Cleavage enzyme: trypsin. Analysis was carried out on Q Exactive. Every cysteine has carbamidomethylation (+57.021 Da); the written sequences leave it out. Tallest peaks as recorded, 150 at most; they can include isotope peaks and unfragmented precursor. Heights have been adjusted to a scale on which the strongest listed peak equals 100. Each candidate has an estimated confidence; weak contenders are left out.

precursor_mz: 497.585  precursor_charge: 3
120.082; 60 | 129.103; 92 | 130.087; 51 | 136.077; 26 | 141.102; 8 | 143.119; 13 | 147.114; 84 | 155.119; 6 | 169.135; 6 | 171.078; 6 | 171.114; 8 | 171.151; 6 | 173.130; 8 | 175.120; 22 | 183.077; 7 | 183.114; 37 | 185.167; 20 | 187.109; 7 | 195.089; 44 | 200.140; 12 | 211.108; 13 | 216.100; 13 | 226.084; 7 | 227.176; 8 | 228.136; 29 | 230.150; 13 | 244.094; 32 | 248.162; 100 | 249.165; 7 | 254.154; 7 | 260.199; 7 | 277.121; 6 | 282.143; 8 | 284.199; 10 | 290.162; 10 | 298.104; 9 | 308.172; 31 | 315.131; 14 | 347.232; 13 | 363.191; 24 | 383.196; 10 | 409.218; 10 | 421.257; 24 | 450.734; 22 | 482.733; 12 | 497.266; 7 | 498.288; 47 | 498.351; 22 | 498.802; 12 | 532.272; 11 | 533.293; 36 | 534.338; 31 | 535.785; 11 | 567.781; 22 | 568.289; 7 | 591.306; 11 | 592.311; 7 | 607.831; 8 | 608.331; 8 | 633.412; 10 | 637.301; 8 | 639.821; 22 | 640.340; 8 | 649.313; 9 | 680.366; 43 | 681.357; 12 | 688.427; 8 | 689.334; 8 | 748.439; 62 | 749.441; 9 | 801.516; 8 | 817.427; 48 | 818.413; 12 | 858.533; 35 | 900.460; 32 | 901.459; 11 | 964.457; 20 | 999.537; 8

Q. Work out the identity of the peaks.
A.
y1 147.114
y2 260.199
y3 347.232
y5 533.293
y6 680.366
y7 817.427
y7++ 409.218
y8 964.457
y8++ 482.733
y9++ 532.272
y10++ 567.781
y12++ 689.334
b2 228.136
y1-H2O 129.103
y1-NH3 130.087
y8-CH4SO 900.460
y8-CH4SO++ 450.734
y9-CH4SO 999.537
b2-NH3 211.108
a2 200.140
int NEA 315.131
immonium F 120.082
y8-CH4SO M+1 901.459

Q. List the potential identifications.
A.
1. LNEAVM[Oxidation]HFGESIK (0.99)

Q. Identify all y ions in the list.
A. y1, y2, y3, y5, y6, y7, y8, y9, y10 and y12.